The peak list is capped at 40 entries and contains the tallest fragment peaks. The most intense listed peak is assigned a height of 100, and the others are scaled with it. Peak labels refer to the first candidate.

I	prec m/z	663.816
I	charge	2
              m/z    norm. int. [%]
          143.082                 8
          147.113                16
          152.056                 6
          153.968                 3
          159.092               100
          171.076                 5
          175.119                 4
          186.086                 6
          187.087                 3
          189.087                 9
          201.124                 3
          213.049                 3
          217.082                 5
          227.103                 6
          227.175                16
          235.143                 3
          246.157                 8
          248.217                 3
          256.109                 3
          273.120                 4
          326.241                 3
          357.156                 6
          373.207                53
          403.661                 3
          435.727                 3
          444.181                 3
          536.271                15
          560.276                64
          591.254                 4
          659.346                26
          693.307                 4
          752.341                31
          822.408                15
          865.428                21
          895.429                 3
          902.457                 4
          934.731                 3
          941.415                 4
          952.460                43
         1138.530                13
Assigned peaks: 159.092 [W immonium], 373.207 [y3], 952.460 [y8], 752.341 [y6], 865.428 [y7], 147.113 [y1], 536.271 [y4], 1138.530 [y9], 189.087 [b2], 227.103 [int(PE)], 357.156 [b3-H2O], 171.076 [b2-H2O], 217.082 [int(SE)], 201.124 [int(SL)]
Ranking: {"STWSLSEYPEK": 0.99}
Mods: none; Elemental formula: C60H87N13O21; Theoretical neutral mass: 1325.6139 Da; Explained intensity: 61%; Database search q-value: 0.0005; Observed mass: 1325.617 Da; Stretches of unproven order: S1-T2, S6-E7, P9-E10

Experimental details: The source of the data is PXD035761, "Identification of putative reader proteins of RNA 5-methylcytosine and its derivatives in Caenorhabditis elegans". Derived from Caenorhabditis elegans. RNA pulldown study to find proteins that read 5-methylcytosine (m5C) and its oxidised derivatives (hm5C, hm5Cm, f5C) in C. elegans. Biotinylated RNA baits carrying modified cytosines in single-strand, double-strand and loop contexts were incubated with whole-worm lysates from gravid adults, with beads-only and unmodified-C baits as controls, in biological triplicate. Sample details: material: whole worm lysate, RNA bait pulldown; time: gravid adult; medium: NGM plates with E. coli HB101. Digest: trypsin. Which instrument? Q Exactive. These are deconvoluted peaks, so an ion of higher charge, the precursor included, can appear at its 1+ m/z.